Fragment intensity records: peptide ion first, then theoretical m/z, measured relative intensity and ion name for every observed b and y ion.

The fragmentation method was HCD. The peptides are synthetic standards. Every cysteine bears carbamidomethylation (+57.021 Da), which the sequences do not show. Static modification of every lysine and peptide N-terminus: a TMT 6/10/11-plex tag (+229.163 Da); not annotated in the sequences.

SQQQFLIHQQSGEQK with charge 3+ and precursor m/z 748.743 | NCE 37
pico 317.202 intens. 8 b(1) | pico 376.276 intens. 30 y(1) | pico 389.219 intens. 2 y(5)++
pico 445.261 intens. 14 b(2) | pico 504.334 intens. 30 y(2) | pico 517.277 intens. 3 y(7)++
pico 573.319 intens. 22 b(3) | pico 585.807 intens. 24 y(8)++ | pico 606.340 intens. 18 b(8)++
pico 633.377 intens. 9 y(3) | pico 642.349 intens. 2 y(9)++ | pico 670.370 intens. 19 b(9)++
pico 690.398 intens. 33 y(4) | pico 698.891 intens. 1 y(10)++ | pico 701.378 intens. 63 b(4)
pico 734.399 intens. 7 b(10)++ | pico 777.430 intens. 63 y(5) | pico 777.915 intens. 2 b(11)++
pico 806.426 intens. 2 b(12)++ | pico 848.446 intens. 87 b(5) | pico 870.947 intens. 3 b(13)++
pico 905.489 intens. 46 y(6) | pico 934.976 intens. 2 b(14)++ | pico 961.530 intens. 100 b(6)
pico 1033.548 intens. 33 y(7) | pico 1074.615 intens. 69 b(7) | pico 1170.606 intens. 22 y(8)
pico 1211.673 intens. 6 b(8) | pico 1283.691 intens. 4 y(9) | pico 1396.775 intens. 1 y(10)

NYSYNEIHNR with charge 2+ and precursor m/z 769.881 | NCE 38
pico 175.119 intens. 61 y(1) | pico 289.162 intens. 28 y(2) | pico 344.213 intens. 79 b(1)
pico 426.221 intens. 24 y(3) | pico 507.276 intens. 28 b(2) | pico 539.305 intens. 54 y(4)
pico 594.308 intens. 44 b(3) | pico 625.804 intens. 15 b(8)++ | pico 682.825 intens. 13 b(9)++
pico 757.372 intens. 19 b(4) | pico 871.415 intens. 44 b(5) | pico 945.454 intens. 18 y(7)
pico 1000.457 intens. 100 b(6) | pico 1032.486 intens. 22 y(8) | pico 1113.541 intens. 50 b(7)
pico 1195.549 intens. 21 y(9) | pico 1364.643 intens. 10 b(9)

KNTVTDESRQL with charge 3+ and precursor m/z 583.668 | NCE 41
pico 132.102 intens. 7 y(1) | pico 260.160 intens. 5 y(2) | pico 294.218 intens. 10 b(1)++
pico 351.239 intens. 18 b(2)++ | pico 401.763 intens. 53 b(3)++ | pico 416.262 intens. 4 y(3)
pico 451.297 intens. 25 b(4)++ | pico 501.821 intens. 14 b(5)++ | pico 503.294 intens. 67 y(4)
pico 559.335 intens. 100 b(6)++ | pico 587.428 intens. 3 b(1) | pico 623.856 intens. 37 b(7)++
pico 632.336 intens. 39 y(5) | pico 667.372 intens. 16 b(8)++ | pico 701.471 intens. 1 b(2)
pico 747.363 intens. 7 y(6) | pico 802.519 intens. 3 b(3) | pico 848.411 intens. 17 y(7)
pico 901.587 intens. 2 b(4) | pico 947.479 intens. 6 y(8) | pico 1048.527 intens. 4 y(9)
pico 1117.662 intens. 1 b(6) | pico 1162.570 intens. 7 y(10)

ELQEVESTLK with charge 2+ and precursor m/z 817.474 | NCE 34
pico 359.213 intens. 100 b(1) | pico 376.276 intens. 81 y(1) | pico 472.297 intens. 52 b(2)
pico 489.360 intens. 28 y(2) | pico 590.407 intens. 19 y(3) | pico 600.355 intens. 45 b(3)
pico 677.440 intens. 51 y(4) | pico 729.398 intens. 69 b(4) | pico 806.482 intens. 43 y(5)
pico 828.466 intens. 33 b(5) | pico 905.551 intens. 25 y(6) | pico 957.509 intens. 30 b(6)
pico 1034.593 intens. 17 y(7) | pico 1044.541 intens. 9 b(7) | pico 1145.589 intens. 10 b(8)
pico 1162.652 intens. 11 y(8) | pico 1258.673 intens. 5 b(9) | pico 1275.736 intens. 10 y(9)